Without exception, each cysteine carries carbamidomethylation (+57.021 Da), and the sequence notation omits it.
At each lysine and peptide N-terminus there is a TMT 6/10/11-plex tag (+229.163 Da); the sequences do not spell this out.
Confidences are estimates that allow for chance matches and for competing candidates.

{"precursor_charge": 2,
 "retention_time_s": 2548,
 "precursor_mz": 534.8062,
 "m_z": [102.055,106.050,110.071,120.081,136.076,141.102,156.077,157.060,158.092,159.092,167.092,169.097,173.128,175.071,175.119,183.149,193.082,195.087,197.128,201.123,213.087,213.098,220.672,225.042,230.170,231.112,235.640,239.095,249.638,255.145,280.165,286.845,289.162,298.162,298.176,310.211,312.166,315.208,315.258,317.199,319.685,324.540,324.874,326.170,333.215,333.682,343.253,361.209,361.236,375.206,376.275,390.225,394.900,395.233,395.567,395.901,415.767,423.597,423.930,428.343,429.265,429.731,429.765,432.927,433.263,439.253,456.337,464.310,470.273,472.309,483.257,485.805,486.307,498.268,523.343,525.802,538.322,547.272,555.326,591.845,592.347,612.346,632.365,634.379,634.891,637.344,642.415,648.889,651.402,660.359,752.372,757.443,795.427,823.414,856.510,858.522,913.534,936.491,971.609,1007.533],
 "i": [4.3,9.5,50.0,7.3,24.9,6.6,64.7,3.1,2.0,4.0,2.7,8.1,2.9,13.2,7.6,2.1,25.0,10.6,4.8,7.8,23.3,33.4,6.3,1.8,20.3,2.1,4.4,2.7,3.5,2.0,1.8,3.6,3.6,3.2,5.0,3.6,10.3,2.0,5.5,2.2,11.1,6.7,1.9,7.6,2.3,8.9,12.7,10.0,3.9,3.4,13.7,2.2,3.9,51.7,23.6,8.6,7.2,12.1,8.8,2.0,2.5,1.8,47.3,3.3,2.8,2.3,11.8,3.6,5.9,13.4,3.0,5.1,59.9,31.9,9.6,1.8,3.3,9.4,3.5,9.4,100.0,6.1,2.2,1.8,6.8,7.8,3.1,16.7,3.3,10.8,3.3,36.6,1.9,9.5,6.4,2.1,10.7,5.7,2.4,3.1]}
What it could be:
#1 IIWDVGH (0.98)
Molecular formula: C48[13C]4H78N11[15N]O12
Precursor error: +1.1 ppm
Matched intensity: 26%
Cleavages seen: 6 of 6
Species: Oceanidesulfovibrio marinus
Stretches of unproven order: none
Peaks accounted for:
* 110.071 = imm H
* 156.077 = y1
* 159.092 = imm W
* 195.087 = y2-H2O
* 213.098 = y2
* 230.170 = tag ion
* 312.166 = y3
* 315.258 = a1
* 343.253 = b1
* 428.343 = a2
* 456.337 = b2
* 525.802 = prec-H2O(2+)
* 642.415 = b3
* 757.443 = b4
* 856.510 = b5
* 913.534 = b6

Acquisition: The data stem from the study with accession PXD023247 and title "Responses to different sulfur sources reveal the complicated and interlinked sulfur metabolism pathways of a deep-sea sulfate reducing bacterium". The sample was sourced from Oceanidesulfovibrio marinus. Recorded for this sample: run type: fraction series; strain: CS1; material: cells. The digesting enzyme was trypsin. Fragmentation by HCD; spectra measured on Q Exactive Plus.